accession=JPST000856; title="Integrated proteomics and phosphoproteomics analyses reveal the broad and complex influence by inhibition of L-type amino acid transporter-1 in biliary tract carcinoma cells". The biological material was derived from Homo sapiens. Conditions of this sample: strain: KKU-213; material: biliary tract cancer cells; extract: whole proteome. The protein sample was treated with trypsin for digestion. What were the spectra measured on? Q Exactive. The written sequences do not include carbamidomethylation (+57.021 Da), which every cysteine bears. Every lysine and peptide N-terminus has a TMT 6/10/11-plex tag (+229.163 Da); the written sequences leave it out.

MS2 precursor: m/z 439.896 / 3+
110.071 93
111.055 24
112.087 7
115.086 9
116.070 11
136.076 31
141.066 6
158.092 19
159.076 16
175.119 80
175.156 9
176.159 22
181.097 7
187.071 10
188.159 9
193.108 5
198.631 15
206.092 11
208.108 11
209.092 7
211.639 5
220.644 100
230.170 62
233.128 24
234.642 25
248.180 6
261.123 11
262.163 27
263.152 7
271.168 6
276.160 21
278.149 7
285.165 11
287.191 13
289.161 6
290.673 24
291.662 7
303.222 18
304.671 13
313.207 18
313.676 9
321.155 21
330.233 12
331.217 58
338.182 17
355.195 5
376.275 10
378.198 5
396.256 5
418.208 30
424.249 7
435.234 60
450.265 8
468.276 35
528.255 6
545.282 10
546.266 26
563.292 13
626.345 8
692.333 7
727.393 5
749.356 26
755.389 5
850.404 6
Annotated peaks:
110.071 imm. H
175.119 y1+
230.170 whole tag
435.234 y3+
331.217 b1+
468.276 b2+
136.076 imm. Y
418.208 y3-NH3+
749.356 y6+
546.266 y4-NH3+
234.642 b2++
233.128 int PY-CO
276.160 b3-H2O++
321.155 y2-NH3+
158.092 y1-NH3+
303.222 a1+
338.182 y2+
159.076 int TG
563.292 y4+
304.671 b4-H2O++
285.165 b3++
261.123 int PY
545.282 y4-H2O+
187.071 int GE
313.676 b4++
626.345 b4+
450.265 b2-H2O+
112.087 imm. R-NH3
692.333 y5+
141.066 int TG-H2O
850.404 y7+
378.198 b5++
727.393 a5+
755.389 b5+
Possible peptides: {"THTGEQPYR": "almost certain, 99%"}
Mods: only the fixed ones
Elemental formula: C54[13C]4H89N16[15N]O18
Theoretical neutral mass: 1316.6676 Da
Explained intensity: 66%
Bonds covered: 8 of 8
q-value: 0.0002
Order taken from the database: none